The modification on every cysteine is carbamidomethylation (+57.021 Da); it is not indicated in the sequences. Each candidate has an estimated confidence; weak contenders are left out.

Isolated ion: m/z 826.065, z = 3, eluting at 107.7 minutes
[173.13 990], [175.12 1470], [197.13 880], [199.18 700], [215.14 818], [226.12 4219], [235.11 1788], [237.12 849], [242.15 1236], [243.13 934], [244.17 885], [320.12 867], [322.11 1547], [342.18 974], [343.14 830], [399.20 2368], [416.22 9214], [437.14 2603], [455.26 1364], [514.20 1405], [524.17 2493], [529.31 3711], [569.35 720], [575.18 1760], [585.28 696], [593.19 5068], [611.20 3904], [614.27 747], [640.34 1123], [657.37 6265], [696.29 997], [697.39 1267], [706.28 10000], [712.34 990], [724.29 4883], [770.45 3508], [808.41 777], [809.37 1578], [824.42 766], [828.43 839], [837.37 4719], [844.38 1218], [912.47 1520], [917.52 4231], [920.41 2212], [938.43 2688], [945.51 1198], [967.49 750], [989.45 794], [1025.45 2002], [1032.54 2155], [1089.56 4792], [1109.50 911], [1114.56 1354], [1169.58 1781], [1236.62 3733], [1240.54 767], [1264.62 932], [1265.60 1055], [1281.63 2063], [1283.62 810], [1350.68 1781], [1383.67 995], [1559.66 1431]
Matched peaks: 175.12: y1 +R | 416.22: y4 +PGS | 529.31: y5 +L | 657.37: y6 +Q | 770.45: y7 +I | 917.52: y8 +F | 1032.54: y9 +D | 1089.56: y10 +G | 1236.62: y11 +F | 1350.68: y12 +N | 322.11: b3 +SN(-nh3)H | 437.14: b4 +D | 524.17: b5 +S | 611.20: b6 +S | 724.29: b7 +L | 837.37: b8 +I | 938.43: b9 +T | 1025.45: b10 +S | 1240.54: b12 +TN | 1559.66: b15 +FGD | 399.20: y4-NH3 | 640.34: y6-NH3 | 593.19: b6-H2O | 706.28: b7-H2O | 920.41: b9-H2O | 696.29: a7 | 197.13: internal-IT-H2O | 215.14: internal-IT | 242.15: internal-IQ | 320.12: internal-FGD
Leading candidate: SN(-nh3)HDSSLITSTNFGDFIQLPGSR, favoured, 70% / anything else, outside chance, 30%
Neutral mass: 2475.173 Da

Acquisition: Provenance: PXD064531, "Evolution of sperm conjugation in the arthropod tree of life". Sample conditions: organism: Cuerna striata; material: spermatostyles (pooled from several males); extract: SDS-PAGE gel slice, in-gel tryptic digest; fraction: gel slice 3. Digestion of the proteins employed trypsin. The spectra were recorded on Orbitrap Fusion Lumos.